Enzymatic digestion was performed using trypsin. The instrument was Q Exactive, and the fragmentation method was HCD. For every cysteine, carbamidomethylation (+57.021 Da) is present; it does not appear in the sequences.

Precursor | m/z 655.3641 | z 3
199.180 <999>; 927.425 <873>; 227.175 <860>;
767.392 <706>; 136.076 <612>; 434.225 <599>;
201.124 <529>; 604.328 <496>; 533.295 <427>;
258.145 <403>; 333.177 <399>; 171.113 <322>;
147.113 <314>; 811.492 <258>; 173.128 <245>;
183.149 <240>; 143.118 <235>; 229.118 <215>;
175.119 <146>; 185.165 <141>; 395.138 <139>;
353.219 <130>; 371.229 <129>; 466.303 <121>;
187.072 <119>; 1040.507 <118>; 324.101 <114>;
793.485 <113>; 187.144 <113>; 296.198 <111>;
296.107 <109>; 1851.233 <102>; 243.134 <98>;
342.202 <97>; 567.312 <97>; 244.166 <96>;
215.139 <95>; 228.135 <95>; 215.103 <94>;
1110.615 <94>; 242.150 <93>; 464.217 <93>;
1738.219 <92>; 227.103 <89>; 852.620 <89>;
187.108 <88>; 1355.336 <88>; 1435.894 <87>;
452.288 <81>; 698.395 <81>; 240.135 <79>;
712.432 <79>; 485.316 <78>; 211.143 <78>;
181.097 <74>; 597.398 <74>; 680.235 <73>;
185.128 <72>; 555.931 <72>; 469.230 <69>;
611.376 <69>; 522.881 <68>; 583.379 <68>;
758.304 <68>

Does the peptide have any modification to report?
No, there is none to report.

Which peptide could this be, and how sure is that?
ILSLGIVDLICYAVTGEK, probability 90%; alternatively ILSGLIVDLICYAVTGEK, probability 5%
The peaks leave doubt about the order of one residue pair.

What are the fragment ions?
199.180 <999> a2+; 927.425 <873> y8+; 227.175 <860> b2+;
767.392 <706> y7+; 136.076 <612> imm. Y; 434.225 <599> y4+;
201.124 <529> LS internal; 604.328 <496> y6+; 533.295 <427> y5+;
258.145 <403> y2-H2O+; 333.177 <399> y3+; 171.113 <322> LG internal;
147.113 <314> y1+; 811.492 <258> b8+; 173.128 <245> LS-CO internal;
183.149 <240> ?; 143.118 <235> LG-CO internal; 229.118 <215> DL internal;
175.119 <146> ?; 185.165 <141> ?; 395.138 <139> CYA internal;
353.219 <130> ?; 371.229 <129> LSLG internal; 466.303 <121> b5-H2O+;
187.072 <119> GE internal; 1040.507 <118> y9+; 324.101 <114> CY internal;
793.485 <113> b8-H2O+; 187.144 <113> ?; 296.198 <111> b3-H2O+;
296.107 <109> CY-CO internal; 1851.233 <102> ?; 243.134 <98> ?;
342.202 <97> DLI internal; 567.312 <97> ?; 244.166 <96> ?;
215.139 <95> ?; 228.135 <95> ?; 215.103 <94> VD internal;
1110.615 <94> ?; 242.150 <93> ?; 464.217 <93> y8++;
1738.219 <92> ?; 227.103 <89> ?; 852.620 <89> ?;
187.108 <88> VD-CO internal; 1355.336 <88> ?; 1435.894 <87> ?;
452.288 <81> ?; 698.395 <81> ?; 240.135 <79> ?;
712.432 <79> ?; 485.316 <78> ?; 211.143 <78> ?;
181.097 <74> ?; 597.398 <74> b6+; 680.235 <73> ?;
185.128 <72> ?; 555.931 <72> ?; 469.230 <69> ?;
611.376 <69> ?; 522.881 <68> ?; 583.379 <68> ?;
758.304 <68> ?